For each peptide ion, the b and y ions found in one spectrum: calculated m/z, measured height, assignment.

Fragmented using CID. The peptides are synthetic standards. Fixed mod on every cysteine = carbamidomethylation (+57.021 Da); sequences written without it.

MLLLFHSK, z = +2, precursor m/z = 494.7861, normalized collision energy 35
857.52/13 "y7"
842.46/6 "b7"
755.43/10 "b6"
744.44/100 "y6"
631.36/42 "y5"
618.37/3 "b5"
518.27/35 "y4"
471.30/26 "b4"
429.27/10 "y7^2"
421.73/2 "b7^2"
372.72/16 "y6^2"
371.20/7 "y3"
358.22/25 "b3"
259.64/2 "y4^2"
245.13/30 "b2"
234.14/6 "y2"
147.11/2 "y1"

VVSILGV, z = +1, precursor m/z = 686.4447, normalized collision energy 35
587.38/2 "y6"
569.37/35 "b6"
512.34/100 "b5"
488.31/16 "y5"
401.28/7 "y4"
399.26/25 "b4"
288.19/4 "y3"
286.18/3 "b3"
199.14/2 "b2"

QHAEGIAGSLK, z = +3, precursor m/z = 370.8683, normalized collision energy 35
645.39/3 "y7"
636.31/29 "b6"
588.37/1 "y6"
523.23/18 "b5"
491.77/5 "y10^2"
482.75/5 "b10^2"
475.29/100 "y5"
466.20/5 "b4"
426.20/3 "b9^2"
423.24/2 "y9^2"
404.25/67 "y4"
387.72/3 "y8^2"
382.69/2 "b8^2"
354.18/59 "b7^2"
347.23/9 "y3"
337.16/3 "b3"
323.20/6 "y7^2"
318.66/39 "b6^2"
294.69/6 "y6^2"
266.12/1 "b2"
262.12/3 "b5^2"
260.20/1 "y2"
238.15/53 "y5^2"
233.61/3 "b4^2"
202.63/1 "y4^2"
169.08/1 "b3^2"
147.11/3 "y1"
130.60/3 "y2^2"

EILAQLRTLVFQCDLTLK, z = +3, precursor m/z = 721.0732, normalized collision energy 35
1337.71/2 "y11"
1284.77/2 "b11"
1236.67/2 "y10"
1137.70/14 "b10"
1123.58/43 "y9"
1038.63/14 "b9"
1024.51/100 "y8"
1016.58/2 "y17^2"
1008.05/6 "b17^2"
960.04/85 "y16^2"
951.51/8 "b16^2"
925.55/11 "b8"
903.50/40 "y15^2"
900.99/11 "b15^2"
877.44/52 "y7"
867.98/43 "y14^2"
844.45/9 "b14^2"
824.50/4 "b7"
803.95/35 "y13^2"
786.93/8 "b13^2"
749.39/48 "y6"
747.41/21 "y12^2"
706.92/24 "b12^2"
669.36/8 "y11^2"
668.40/3 "b6"
642.89/13 "b11^2"
618.84/5 "y10^2"
589.36/18 "y5"
569.35/37 "b10^2"
562.29/23 "y9^2"
555.31/8 "b5"
519.82/19 "b9^2"
512.76/89 "y8^2"
474.33/9 "y4"
463.28/5 "b8^2"
439.23/13 "y7^2"
427.26/3 "b4"
412.75/2 "b7^2"
375.20/6 "y6^2"
361.24/21 "y3"
356.22/3 "b3"
295.18/2 "y5^2"
260.20/6 "y2"
243.13/5 "b2"

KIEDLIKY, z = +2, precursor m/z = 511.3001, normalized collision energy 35
893.50/29 "y7"
840.52/27 "b7"
780.41/26 "y6"
712.42/100 "b6"
651.37/9 "y5"
599.34/11 "b5"
536.34/17 "y4"
486.26/21 "b4"
423.26/6 "y3"
420.76/4 "b7^2"
371.23/4 "b3"
310.18/34 "y2"
243.63/1 "b4^2"
242.19/6 "b2"
182.08/13 "y1"

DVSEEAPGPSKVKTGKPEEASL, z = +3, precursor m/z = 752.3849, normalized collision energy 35
1196.58/3 "b12"
1062.53/4 "b21^2"
1059.57/2 "y10"
1021.03/69 "y20^2"
1019.01/8 "b20^2"
983.49/3 "b19^2"
977.51/16 "y19^2"
969.42/1 "b10"
931.47/9 "y9"
918.97/2 "b18^2"
912.99/32 "y18^2"
848.47/39 "y17^2"
830.43/4 "y8"
812.95/100 "y16^2"
805.92/4 "b16^2"
764.42/4 "y15^2"
735.91/3 "y14^2"
713.36/2 "b14^2"
645.31/5 "y6"
631.26/7 "b6"
560.22/3 "b5"
530.29/1 "y10^2"
302.13/1 "b3"